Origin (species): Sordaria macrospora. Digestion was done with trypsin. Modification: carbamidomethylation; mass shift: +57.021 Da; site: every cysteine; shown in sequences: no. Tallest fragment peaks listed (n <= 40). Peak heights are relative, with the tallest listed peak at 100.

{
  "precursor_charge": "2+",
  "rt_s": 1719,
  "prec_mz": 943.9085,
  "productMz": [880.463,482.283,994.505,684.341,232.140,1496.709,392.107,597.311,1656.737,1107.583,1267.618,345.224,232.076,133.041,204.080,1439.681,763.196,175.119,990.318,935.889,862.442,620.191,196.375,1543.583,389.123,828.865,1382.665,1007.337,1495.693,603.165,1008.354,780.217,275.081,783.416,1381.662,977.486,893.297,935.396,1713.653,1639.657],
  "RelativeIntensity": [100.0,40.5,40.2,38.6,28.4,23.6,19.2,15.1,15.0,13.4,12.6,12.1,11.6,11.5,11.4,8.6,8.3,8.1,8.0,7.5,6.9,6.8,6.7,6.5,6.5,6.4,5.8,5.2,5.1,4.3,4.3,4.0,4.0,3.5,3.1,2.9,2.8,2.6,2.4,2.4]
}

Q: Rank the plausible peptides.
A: CACGGNCLNPVSDHIGR - secure

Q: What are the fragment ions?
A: 133.041 is a1; 175.119 is y1; 204.080 is a2; 232.076 is b2; 232.140 is y2; 275.081 is internal NC; 345.224 is y3; 389.123 is internal CGGN; 392.107 is b3; 482.283 is y4; 597.311 is y5; 603.165 is b6-NH3; 620.191 is b6; 684.341 is y6; 763.196 is b7-NH3; 780.217 is b7; 783.416 is y7; 880.463 is y8; 893.297 is b8; 935.396 is prec-NH3++; 977.486 is y9-NH3; 990.318 is b9-NH3; 994.505 is y9; 1107.583 is y10; 1267.618 is y11; 1381.662 is y12; 1495.693 is y14

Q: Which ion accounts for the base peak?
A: For m/z 880.463, the assignment is y8: the last 8 residues (PVSDHIGR), charge 1+.

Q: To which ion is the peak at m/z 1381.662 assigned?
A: The peak at m/z 1381.662 is y12: the last 12 residues (NCLNPVSDHIGR), charge 1+.